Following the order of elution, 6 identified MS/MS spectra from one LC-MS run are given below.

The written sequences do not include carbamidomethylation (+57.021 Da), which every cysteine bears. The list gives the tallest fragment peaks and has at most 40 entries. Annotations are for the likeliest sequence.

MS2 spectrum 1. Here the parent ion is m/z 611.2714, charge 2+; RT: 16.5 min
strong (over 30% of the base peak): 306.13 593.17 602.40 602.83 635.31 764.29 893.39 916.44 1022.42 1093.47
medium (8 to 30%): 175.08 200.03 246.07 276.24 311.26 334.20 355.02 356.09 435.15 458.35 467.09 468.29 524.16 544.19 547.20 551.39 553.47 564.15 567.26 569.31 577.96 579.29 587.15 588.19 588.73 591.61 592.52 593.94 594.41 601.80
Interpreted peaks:
y1 +R 175.08
y2 +M 306.13
y3 +E 435.15
y4 +E 564.15
y5 +A 635.31
y6 +E 764.29
y7 +E 893.39
y8 +E 1022.42
y9 +A 1093.47
b2 +KA 200.03
b4 +EE 458.35
b5 +E 587.15
b8 +AEE 916.44
b3-H2O 311.26
b5-H2O 569.31
y4-NH3 or y9(2+) 547.20
p-H2O(2+) 602.40
Best candidate: KAEEEAEEMR
Est. probability: 99%
Modifications: none
Theoretical neutral mass: 1220.5343 Da
Bonds covered: 9 of 9
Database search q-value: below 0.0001
Order not fixed by the main ion series: none

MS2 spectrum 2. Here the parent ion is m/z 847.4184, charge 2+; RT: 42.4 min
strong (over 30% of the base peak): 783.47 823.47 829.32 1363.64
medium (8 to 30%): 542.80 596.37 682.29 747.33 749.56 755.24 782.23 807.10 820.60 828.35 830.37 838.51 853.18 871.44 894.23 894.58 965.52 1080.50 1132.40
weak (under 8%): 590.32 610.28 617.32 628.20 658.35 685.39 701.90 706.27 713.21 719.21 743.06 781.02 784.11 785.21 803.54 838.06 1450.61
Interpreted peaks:
y9 823.47
y10 +A 894.58
y11 +A 965.52
y12 +D 1080.50
y15 +PAD 1363.64
y15(2+) 682.29
b10 871.44
b17 1450.61
b7-H2O 596.37
b9-H2O 782.23
p-H2O(2+) 838.51
Best candidate: SAATPADDAAPPAAATAPK
Est. probability: 90%
Modifications: none
Theoretical neutral mass: 1692.8319 Da
Bonds covered: 6 of 18
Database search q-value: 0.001
Order not fixed by the main ion series: S1-T4, P5-D7, P11-A17, P18-K19

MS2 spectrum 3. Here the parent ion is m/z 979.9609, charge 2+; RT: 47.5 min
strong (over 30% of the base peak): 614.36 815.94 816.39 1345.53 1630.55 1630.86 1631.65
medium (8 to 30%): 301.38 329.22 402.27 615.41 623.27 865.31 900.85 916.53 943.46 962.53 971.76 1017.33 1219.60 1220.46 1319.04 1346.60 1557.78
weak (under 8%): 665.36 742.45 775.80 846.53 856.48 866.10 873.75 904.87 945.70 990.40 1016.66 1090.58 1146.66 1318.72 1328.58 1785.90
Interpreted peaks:
y3 +QVR 402.27
y5 +PD 614.36
y6 +Q 742.45
y7 +N 856.48
y8 +S 943.46
y9 +M[+15.9949] 1090.58
y10 +E 1219.60
y11 +V 1318.72
y15 1630.86
y15(2+) 815.94
y16(2+) +V 865.31
y17(2+) +A 900.85
b4 329.22
b11 1016.66
b14 +SNQ 1345.53
b16 +PD 1557.78
b8-H2O 623.27
b14-NH3 1328.58
p-NH3(2+) 971.76
y5 isotope 615.41
y10 isotope 1220.46
b14 isotope 1346.60
Best candidate: ASAVPSGAVEM[+15.9949]SNQPDQVR
Est. probability: 99%
Modifications: oxidation on M11
Theoretical neutral mass: 1957.9164 Da
Bonds covered: 11 of 18
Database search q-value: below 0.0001
Order not fixed by the main ion series: A1-S2, P5-A8, P15-D16, Q17-R19

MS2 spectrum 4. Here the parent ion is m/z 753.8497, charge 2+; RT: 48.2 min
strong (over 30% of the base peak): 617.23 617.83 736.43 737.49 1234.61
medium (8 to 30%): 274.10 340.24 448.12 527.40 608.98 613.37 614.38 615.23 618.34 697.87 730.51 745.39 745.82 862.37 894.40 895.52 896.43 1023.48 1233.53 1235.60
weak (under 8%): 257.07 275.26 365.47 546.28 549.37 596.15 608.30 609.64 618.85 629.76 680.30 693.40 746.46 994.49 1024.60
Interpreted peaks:
y4 448.12
y5 +T 549.37
y8 +PTF 894.40
y11 +PNQ 1233.53
y11(2+) 617.23
b2 +IC 274.10
b5 +PNQ 613.37
y11-H2O(2+) 608.30
b2-NH3 257.07
b5-NH3 596.15
b6-NH3 693.40
p-NH3(2+) 745.82
Best candidate: ICPNQPTFTGSER
Est. probability: 90%
Modifications: only the fixed ones
Theoretical neutral mass: 1505.6933 Da
Bonds covered: 4 of 12
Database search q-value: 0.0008
Order not fixed by the main ion series: I1-C2, P3-Q5, P6-F8, G10-R13

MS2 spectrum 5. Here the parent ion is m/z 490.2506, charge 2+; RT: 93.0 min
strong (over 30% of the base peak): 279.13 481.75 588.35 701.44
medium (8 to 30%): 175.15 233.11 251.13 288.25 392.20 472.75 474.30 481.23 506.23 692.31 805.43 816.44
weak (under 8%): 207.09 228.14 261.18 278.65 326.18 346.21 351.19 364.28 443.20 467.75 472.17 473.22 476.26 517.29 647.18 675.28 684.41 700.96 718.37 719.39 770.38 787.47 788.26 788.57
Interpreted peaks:
y1 +R 175.15
y2 +L 288.25
y3 +W 474.30
y4 +N 588.35
y5 +L 701.44
y5(2+) 351.19
y6 +D 816.44
b2 +YD 279.13
b3 +L 392.20
b4 +N 506.23
b5 +W 692.31
b6 +L 805.43
b5-NH3 675.28
b6-H2O 787.47
b6-NH3 788.26
a2 251.13
p-H2O(2+) 481.75
Best candidate: YDLNWLR
Est. probability: 99%
Modifications: none
Theoretical neutral mass: 978.4923 Da
Bonds covered: 6 of 6
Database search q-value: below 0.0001
Order not fixed by the main ion series: none

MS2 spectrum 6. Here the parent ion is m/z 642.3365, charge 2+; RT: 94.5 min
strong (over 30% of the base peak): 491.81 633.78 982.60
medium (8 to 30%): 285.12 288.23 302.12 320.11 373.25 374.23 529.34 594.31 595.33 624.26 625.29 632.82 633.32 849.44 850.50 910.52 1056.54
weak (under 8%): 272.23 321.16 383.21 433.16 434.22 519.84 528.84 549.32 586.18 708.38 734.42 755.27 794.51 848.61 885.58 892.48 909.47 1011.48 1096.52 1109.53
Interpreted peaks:
y2 +LR 288.23
y4 +QI 529.34
y7 +ENI 885.58
y8 +P 982.60
y8(2+) 491.81
y9(2+) +D 549.32
b2 +WD 302.12
b6 755.27
b9 +QIL 1109.53
y3-H2O 383.21
b2-NH3 285.12
b5-H2O 624.26
p-H2O(2+) 633.78
Best candidate: WDPENIQILR
Est. probability: 99%
Modifications: none
Theoretical neutral mass: 1282.6670 Da
Bonds covered: 6 of 9
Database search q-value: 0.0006
Order not fixed by the main ion series: E4-I6, Q7-I8

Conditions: The sample under study is from Prymnesium parvum. Recorded for this sample: strain: 12B1; material: lyophilized cell pellet; extract: tryptic peptides (urea/SDS lysate). Digestion enzyme: trypsin. The peptide ions were fragmented by CID; the mass spectrometer was Orbitrap Fusion. Fragment m/z values are accurate only to about 0.5.